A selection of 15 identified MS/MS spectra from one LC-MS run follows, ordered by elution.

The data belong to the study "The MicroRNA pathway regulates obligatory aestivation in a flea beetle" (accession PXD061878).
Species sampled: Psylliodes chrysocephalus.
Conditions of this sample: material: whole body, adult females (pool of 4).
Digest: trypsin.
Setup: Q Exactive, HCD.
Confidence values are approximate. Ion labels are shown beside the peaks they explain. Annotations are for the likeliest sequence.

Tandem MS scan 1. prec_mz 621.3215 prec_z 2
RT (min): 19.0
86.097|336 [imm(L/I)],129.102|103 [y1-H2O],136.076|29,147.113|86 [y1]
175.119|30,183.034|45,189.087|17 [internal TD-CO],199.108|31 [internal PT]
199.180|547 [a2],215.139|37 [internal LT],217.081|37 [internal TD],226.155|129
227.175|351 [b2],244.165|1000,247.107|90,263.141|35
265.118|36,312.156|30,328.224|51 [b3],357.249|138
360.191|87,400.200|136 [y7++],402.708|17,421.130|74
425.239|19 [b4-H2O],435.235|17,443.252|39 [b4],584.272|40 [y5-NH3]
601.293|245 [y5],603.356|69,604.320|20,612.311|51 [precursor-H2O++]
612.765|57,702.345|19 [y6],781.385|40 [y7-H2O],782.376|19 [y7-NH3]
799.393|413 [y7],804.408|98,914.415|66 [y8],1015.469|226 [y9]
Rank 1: ILTDPTPNNEK, probability 0.99
Mods: none
Explained intensity: 59%
Protein: Sarcosine dehydrogenase (PSYICH_LOCUS4877, A0A9P0GBV2)

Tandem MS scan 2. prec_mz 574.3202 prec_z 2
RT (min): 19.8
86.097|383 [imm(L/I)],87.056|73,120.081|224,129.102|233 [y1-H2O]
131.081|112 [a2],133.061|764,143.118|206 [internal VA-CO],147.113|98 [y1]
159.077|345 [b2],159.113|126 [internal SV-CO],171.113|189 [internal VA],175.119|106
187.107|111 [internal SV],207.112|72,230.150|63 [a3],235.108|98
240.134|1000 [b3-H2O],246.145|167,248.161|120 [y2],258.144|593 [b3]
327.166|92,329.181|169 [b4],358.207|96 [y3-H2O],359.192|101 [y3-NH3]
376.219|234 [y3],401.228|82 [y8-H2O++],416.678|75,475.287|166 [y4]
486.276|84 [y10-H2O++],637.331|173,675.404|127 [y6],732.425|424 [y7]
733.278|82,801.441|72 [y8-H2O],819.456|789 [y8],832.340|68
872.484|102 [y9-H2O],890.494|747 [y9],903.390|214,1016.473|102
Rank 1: ASVASGSLVQTK, probability 0.99
Mods: none
Explained intensity: 75%
Protein: H15 domain-containing protein (PSYICH_LOCUS8053, A0A9P0CQA8)

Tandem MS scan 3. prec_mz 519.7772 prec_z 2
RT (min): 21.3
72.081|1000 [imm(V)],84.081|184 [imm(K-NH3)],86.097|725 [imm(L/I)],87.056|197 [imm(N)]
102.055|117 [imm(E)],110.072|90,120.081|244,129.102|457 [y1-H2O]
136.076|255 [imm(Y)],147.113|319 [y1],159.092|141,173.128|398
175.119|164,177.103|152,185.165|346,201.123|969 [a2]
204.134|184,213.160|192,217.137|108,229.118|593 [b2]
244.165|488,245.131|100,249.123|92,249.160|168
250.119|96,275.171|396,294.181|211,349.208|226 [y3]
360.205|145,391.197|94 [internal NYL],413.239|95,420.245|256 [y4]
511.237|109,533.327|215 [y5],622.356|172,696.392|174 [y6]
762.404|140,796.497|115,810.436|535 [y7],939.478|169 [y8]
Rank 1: VENYLATTK, probability 0.99
Mods: none
Explained intensity: 60%
Protein: Uridine 5'-monophosphate synthase (PSYICH_LOCUS11791, A0A9P0GGE8)

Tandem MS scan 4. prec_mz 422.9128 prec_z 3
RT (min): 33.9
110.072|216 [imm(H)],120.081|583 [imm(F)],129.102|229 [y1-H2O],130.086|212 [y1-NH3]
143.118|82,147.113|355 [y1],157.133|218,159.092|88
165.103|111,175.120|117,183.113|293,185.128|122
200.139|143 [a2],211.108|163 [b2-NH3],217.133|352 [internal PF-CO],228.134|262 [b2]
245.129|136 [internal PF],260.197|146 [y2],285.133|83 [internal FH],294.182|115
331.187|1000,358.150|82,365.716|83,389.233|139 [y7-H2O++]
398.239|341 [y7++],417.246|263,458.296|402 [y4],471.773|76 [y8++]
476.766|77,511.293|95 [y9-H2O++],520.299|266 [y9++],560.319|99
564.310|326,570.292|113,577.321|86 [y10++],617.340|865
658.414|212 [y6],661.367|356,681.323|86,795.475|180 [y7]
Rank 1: INPFHTVPTLK, probability 0.99
Mods: none
Explained intensity: 51%
Protein: Glutathione S-transferase (PSYICH_LOCUS7265, A0A9P0CW63)

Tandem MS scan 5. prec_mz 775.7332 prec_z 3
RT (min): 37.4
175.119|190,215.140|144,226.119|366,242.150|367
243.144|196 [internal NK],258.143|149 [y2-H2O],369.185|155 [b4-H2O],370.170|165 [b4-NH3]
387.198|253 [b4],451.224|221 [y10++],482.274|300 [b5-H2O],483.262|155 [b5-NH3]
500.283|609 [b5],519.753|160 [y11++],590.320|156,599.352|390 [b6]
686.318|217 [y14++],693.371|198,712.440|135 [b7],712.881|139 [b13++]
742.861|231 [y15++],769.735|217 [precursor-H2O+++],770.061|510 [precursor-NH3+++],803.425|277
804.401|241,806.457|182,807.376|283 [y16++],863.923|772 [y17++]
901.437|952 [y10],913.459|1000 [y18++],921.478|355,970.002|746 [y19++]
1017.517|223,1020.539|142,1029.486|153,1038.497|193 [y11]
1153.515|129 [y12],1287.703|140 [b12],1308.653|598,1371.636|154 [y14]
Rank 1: GSNKLVIEIFADHPGQSGGAAEK, probability 0.90
Mods: none
Explained intensity: 70%
Protein: Myosin heavy chain, muscle (PSYICH_LOCUS1747, A0A9P0CBR1)
Probable co-eluting peptide: IQSNSVDIQINYR [z=2] - y1 175.119, b2 242.150, y5 693.371, y6 806.457, y7 921.478, y11 1308.653

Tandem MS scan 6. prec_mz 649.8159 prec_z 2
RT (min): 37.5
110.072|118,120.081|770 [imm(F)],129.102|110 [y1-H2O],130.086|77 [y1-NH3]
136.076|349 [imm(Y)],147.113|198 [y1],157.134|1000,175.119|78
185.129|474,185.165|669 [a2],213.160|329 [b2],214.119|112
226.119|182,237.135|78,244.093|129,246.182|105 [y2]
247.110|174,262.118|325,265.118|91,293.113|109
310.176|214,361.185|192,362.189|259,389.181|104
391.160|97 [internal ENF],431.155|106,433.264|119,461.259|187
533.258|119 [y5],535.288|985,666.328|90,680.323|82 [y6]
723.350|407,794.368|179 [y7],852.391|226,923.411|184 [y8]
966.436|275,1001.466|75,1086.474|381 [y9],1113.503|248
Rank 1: VLYENFGDDVK, probability 0.99
Mods: none
Explained intensity: 36%
Protein: Uncharacterized protein (PSYICH_LOCUS1490, A0A9P0G3D4)
Probable co-eluting peptide: AIFNEGMPQYK [z=2] - b2 185.129, y2 310.176, y4 535.288, y5 666.328, y6 723.350, y7 852.391, y8 966.436, y9 1113.503

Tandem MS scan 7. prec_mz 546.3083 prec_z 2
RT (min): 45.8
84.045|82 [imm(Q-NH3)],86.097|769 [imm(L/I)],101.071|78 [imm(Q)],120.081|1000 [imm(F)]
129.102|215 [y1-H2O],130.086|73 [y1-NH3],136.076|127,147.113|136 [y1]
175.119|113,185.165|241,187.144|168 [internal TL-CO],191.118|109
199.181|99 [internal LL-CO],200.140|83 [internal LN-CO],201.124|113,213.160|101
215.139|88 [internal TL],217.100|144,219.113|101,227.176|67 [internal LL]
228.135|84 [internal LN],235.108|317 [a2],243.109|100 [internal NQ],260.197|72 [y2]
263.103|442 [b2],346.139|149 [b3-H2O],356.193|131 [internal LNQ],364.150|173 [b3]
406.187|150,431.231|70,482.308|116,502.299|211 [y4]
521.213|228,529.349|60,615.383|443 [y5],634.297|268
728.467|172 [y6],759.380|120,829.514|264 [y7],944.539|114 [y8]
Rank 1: FDTLLNQIK, probability 0.99
Mods: none
Explained intensity: 73%
Protein: Eukaryotic translation initiation factor 4 gamma 3 (PSYICH_LOCUS8672, A0A9P0GFD5)

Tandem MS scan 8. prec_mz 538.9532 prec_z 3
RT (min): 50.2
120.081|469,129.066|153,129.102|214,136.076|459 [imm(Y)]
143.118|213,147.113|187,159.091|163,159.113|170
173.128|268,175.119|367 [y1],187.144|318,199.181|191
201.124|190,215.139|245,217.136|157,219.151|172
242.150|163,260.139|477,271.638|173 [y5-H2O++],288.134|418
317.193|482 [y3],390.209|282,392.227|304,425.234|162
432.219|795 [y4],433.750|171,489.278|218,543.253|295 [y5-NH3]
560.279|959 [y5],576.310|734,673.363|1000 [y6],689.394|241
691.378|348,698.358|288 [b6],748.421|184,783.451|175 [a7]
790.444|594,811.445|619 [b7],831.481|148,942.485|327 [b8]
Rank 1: YGIHLNLMLQDAAR, probability 0.99
Mods: none
Explained intensity: 44%
Protein: Transferrin-like domain-containing protein (PSYICH_LOCUS6740, A0A9P0CT42)
Probable co-eluting peptide: QLQVTLDQLSVSQR [z=3] - b2 242.150, y3 390.209, y4 489.278, y5 576.310, y6 689.394

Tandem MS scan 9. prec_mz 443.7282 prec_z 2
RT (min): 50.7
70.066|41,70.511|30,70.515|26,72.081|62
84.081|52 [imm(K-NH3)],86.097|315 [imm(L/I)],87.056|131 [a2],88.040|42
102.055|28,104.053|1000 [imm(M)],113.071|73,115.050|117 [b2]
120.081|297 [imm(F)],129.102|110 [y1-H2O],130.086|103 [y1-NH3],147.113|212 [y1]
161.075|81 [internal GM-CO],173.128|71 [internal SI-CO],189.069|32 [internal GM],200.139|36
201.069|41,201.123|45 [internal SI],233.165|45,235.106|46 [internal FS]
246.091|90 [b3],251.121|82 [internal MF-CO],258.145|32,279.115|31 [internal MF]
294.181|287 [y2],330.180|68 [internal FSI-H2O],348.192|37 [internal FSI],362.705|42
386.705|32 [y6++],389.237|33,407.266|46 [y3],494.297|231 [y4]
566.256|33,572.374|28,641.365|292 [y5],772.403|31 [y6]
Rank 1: GGMFSIFK, probability 0.99
Mods: none
Explained intensity: 87%
Protein: SRP54-type proteins GTP-binding domain-containing protein (PSYICH_LOCUS11466, A0A9P0D5N0)

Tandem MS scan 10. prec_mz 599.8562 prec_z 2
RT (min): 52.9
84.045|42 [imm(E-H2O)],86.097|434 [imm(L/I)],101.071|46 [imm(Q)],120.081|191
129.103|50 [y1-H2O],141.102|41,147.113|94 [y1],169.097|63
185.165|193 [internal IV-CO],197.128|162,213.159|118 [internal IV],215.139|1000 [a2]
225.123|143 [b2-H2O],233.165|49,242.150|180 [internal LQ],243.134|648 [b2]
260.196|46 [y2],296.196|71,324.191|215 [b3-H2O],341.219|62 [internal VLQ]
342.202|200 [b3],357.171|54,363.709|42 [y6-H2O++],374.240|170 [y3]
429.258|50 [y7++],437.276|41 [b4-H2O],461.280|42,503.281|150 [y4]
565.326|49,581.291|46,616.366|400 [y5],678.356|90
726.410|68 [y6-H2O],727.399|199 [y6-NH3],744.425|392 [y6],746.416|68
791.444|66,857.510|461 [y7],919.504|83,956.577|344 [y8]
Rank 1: EIVLQLENLK, probability 0.99
Mods: none
Explained intensity: 84%
Protein: Phosphoenolpyruvate carboxykinase [GTP] (PSYICH_LOCUS2945, A0A9P0G9B7)

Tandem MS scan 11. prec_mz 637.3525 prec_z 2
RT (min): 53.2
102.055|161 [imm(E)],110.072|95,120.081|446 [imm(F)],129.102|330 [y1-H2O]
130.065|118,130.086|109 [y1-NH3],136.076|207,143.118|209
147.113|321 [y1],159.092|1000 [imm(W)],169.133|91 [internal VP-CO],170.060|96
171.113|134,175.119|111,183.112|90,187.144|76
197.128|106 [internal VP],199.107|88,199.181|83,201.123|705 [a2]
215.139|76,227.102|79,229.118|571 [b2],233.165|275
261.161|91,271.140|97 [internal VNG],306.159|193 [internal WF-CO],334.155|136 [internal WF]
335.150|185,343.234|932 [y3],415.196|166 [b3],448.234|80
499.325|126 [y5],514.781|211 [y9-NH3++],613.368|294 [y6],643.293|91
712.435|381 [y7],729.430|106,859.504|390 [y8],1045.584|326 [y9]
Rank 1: VEWFVNGVPVK, probability 0.99
Mods: none
Explained intensity: 76%
Protein: Titin (PSYICH_LOCUS13344, A0A9P0D1M7)

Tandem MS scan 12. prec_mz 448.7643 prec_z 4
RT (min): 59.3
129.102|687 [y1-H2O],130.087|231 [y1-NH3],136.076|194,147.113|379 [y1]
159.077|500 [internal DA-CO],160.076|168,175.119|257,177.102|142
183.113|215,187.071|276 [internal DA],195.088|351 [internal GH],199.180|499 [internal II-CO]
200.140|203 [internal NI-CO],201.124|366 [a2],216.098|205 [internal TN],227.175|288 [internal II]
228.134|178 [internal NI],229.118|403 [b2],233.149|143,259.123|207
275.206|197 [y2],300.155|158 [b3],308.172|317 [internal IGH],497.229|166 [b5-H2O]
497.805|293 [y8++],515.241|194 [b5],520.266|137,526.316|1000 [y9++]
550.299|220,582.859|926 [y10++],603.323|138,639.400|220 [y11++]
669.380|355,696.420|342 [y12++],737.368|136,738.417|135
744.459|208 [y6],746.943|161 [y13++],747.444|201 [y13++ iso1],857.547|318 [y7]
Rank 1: IDATNIIGHIQEVLKK, probability 0.99
Mods: none
Explained intensity: 79%
Protein: transketolase (PSYICH_LOCUS14143, A0A9P0DD90)

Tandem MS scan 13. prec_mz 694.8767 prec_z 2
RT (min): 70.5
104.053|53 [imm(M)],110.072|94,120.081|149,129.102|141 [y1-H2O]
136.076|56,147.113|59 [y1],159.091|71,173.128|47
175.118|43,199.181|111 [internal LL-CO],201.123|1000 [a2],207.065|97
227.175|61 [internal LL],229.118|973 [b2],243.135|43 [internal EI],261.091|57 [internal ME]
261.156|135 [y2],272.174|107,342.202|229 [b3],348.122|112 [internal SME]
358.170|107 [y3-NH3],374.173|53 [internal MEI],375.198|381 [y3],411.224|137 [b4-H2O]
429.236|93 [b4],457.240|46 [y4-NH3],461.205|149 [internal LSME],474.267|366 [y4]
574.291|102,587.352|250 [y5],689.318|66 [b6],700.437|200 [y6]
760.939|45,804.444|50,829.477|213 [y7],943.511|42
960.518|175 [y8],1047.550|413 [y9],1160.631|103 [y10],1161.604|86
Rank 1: DLLSMEIIVNNK, probability 0.99
Mods: none
Explained intensity: 85%
Protein: UTP--glucose-1-phosphate uridylyltransferase (PSYICH_LOCUS2641, A0A9P0CL36)

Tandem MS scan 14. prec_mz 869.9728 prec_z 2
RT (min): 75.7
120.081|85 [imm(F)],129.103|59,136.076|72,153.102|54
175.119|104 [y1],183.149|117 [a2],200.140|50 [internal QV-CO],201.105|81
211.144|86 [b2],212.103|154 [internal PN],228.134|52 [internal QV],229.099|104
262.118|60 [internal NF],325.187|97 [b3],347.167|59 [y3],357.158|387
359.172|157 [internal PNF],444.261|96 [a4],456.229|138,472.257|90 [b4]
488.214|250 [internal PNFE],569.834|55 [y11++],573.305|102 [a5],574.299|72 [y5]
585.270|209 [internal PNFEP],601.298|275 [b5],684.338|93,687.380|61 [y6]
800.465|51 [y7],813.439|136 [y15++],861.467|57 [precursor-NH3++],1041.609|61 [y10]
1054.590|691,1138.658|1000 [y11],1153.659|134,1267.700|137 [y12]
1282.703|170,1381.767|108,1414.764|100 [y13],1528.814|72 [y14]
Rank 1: LPNFEPGLAILQVGDR, probability 0.90
Mods: none
Explained intensity: 65%
Protein: C-1-tetrahydrofolate synthase, cytoplasmic (PSYICH_LOCUS15104, A0A9P0GLG2)

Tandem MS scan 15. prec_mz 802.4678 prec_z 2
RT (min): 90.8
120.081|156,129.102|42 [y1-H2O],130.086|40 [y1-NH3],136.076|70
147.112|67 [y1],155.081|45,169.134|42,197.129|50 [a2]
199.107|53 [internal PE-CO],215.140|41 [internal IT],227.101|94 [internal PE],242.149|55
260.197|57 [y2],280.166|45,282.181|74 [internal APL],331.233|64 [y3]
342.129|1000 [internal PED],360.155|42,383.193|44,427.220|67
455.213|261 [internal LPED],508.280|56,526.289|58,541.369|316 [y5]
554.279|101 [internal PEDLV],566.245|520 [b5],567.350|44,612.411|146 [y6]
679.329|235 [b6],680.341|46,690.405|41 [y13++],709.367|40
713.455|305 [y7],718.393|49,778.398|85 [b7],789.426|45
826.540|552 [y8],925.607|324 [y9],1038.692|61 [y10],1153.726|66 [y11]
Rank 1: [-17.0265]-QLPEDLVITAPLALK, probability 0.99
Mods: cyclisation to pyroglutamate on the N-terminus
Explained intensity: 84%
Protein: Tudor domain-containing protein (PSYICH_LOCUS5422, A0A9P0CR83)